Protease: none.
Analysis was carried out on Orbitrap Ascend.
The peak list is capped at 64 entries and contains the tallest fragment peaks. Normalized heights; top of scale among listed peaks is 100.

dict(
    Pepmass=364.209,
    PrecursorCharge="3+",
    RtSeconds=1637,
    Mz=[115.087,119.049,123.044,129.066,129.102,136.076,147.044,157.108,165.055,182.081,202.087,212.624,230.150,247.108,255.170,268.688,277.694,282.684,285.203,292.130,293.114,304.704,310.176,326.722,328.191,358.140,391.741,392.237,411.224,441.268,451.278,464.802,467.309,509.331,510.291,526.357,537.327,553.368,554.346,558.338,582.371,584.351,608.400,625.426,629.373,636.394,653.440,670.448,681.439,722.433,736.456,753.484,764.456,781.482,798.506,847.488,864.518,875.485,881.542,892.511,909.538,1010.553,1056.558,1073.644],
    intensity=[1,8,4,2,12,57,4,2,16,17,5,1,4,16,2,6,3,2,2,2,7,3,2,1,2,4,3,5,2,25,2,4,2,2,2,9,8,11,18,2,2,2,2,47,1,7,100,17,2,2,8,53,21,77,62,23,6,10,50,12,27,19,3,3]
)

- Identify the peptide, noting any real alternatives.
  RQRIVQQY
Certainty: 0.98

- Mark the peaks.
  y1 +Y at 182.081 | b3 +RQR at 441.268 | b6 +IVQ at 781.482 | b7 +Q at 909.538 | y2-H2O at 292.130 | y2-NH3 at 293.114 | b3-NH3++ at 212.624 | b4-NH3 at 537.327 | b5-NH3 at 636.394 | b6-NH3 at 764.456 | b7-NH3 at 892.511 | a6 at 753.484 | a7 at 881.542 | Imm-Y at 136.076

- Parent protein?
  AP-1 complex-associated regulatory protein (AP1AR, Q63HQ0), residues 130 to 137.